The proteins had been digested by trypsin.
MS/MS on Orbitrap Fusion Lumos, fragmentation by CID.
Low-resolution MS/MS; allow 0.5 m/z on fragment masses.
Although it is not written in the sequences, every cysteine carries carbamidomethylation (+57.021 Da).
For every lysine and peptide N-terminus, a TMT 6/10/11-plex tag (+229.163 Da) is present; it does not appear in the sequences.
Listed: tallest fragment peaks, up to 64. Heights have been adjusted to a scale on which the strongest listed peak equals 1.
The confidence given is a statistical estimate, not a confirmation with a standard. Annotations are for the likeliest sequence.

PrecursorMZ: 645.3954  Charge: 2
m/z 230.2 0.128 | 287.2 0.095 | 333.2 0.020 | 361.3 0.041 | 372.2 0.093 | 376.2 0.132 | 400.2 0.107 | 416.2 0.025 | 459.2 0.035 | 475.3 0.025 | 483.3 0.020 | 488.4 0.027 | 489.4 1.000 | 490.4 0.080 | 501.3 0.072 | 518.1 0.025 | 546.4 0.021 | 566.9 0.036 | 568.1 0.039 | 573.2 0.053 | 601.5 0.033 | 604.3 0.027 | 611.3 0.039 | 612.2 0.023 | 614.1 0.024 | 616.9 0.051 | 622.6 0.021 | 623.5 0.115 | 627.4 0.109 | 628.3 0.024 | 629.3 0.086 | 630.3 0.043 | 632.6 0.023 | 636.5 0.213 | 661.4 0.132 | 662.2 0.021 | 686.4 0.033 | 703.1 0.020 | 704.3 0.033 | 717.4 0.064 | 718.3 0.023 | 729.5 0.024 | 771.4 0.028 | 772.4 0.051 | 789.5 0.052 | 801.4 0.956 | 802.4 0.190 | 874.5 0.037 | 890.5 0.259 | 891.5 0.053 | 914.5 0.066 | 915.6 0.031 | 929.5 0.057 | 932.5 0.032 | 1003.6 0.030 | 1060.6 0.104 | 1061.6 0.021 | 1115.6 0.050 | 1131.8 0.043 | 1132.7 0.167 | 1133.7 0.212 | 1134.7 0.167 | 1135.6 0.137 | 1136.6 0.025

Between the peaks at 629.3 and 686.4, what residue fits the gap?
The gap equals 57.1 and corresponds to glycine (G), which has a residue mass of 57.0.

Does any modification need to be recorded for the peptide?
None.

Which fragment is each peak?
287.2  b(1)
372.2  a(2)
376.2  y(1)
400.2  b(2)
483.3  b(3)-H2O
489.4  y(2)
490.4  y(2) iso1
501.3  b(3)
604.3  y(3)
611.3  b(4)-H2O
629.3  b(4)
630.3  b(4) iso1
636.5  precursor-H2O 2+
661.4  y(4)
662.2  y(4) iso1
686.4  b(5)
771.4  y(5)-H2O
772.4  y(5)-NH3
789.5  y(5)
801.4  b(6)
802.4  b(6) iso1
890.5  y(6)
891.5  y(6) iso1
914.5  b(7)
915.6  b(7) iso1
1003.6  y(7)

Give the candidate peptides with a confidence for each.
GITQGDLK (0.99)

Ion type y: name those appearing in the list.
y1, y2, y3, y4, y5, y6 and y7.

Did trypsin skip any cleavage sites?
None.

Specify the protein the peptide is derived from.
Transcription regulator protein BACH2 (BACH2, Q9BYV9), residues 375 to 382.